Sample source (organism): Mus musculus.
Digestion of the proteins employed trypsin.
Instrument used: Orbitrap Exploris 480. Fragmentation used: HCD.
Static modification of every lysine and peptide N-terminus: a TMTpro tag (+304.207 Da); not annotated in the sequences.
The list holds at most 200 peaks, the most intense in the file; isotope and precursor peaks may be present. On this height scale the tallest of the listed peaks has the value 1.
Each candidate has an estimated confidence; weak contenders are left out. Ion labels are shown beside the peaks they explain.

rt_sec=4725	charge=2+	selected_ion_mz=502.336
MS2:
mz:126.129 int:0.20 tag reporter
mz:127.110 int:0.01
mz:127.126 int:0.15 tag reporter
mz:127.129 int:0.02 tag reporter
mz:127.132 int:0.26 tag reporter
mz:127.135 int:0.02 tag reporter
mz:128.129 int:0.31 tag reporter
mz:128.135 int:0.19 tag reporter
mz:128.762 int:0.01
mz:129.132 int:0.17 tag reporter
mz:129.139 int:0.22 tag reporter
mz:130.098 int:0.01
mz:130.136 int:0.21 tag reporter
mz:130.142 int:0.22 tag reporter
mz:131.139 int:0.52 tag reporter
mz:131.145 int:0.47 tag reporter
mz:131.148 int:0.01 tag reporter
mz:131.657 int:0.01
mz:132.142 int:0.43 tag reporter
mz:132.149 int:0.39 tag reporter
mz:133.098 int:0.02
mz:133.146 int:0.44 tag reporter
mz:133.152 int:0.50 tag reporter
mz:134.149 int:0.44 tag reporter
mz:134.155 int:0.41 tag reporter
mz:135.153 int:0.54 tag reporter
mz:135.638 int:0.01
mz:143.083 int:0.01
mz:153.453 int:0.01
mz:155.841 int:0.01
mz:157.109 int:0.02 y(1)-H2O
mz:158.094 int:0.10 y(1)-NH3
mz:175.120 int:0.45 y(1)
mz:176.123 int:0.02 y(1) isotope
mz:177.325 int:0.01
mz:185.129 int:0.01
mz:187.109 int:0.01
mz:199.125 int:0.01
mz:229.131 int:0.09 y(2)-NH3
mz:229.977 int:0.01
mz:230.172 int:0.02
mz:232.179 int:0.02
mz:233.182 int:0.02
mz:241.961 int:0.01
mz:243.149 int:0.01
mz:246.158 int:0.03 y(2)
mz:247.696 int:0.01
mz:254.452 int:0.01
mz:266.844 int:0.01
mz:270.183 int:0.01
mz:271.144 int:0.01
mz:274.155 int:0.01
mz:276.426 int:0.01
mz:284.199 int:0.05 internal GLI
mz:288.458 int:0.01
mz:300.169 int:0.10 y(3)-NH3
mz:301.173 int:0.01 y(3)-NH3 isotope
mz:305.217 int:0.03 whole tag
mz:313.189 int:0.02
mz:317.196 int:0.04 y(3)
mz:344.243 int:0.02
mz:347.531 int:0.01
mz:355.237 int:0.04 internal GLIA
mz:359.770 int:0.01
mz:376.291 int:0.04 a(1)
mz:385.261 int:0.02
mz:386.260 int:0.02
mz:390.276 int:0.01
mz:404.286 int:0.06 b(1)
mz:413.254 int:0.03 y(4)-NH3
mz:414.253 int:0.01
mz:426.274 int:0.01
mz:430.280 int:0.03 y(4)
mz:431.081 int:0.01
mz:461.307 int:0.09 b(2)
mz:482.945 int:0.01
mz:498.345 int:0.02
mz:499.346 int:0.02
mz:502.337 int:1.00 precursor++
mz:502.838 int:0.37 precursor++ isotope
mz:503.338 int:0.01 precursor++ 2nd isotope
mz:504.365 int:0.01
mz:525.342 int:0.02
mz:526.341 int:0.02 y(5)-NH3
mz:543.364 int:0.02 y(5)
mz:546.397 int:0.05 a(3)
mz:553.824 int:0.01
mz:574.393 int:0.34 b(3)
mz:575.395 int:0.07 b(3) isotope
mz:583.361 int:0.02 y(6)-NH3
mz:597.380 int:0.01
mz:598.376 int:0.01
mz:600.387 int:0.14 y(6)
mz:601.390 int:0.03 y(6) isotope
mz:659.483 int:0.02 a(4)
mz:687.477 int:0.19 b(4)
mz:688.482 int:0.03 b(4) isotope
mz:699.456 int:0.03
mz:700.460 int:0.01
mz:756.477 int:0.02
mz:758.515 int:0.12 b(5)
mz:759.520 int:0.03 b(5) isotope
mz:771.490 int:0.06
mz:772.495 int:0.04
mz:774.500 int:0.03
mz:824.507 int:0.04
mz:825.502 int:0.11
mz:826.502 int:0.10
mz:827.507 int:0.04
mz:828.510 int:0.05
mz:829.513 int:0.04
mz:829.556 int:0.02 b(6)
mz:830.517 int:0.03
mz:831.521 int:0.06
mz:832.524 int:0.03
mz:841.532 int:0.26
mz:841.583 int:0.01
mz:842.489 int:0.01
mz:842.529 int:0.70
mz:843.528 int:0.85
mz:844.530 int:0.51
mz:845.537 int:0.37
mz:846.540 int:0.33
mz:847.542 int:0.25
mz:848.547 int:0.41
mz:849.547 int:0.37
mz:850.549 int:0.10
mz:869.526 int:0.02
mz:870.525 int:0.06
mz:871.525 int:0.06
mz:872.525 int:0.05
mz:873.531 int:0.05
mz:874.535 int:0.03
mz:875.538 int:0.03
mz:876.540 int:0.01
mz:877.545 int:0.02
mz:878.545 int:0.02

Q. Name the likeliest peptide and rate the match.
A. VGLIAAR
P(correct): 0.99

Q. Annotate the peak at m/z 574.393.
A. m/z 574.393: b(3), the first 3 residues (VGL), charge 1+.

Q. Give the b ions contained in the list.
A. b1, b2, b3, b4, b5 and b6.

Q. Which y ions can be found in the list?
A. y1, y2, y3, y4, y5 and y6.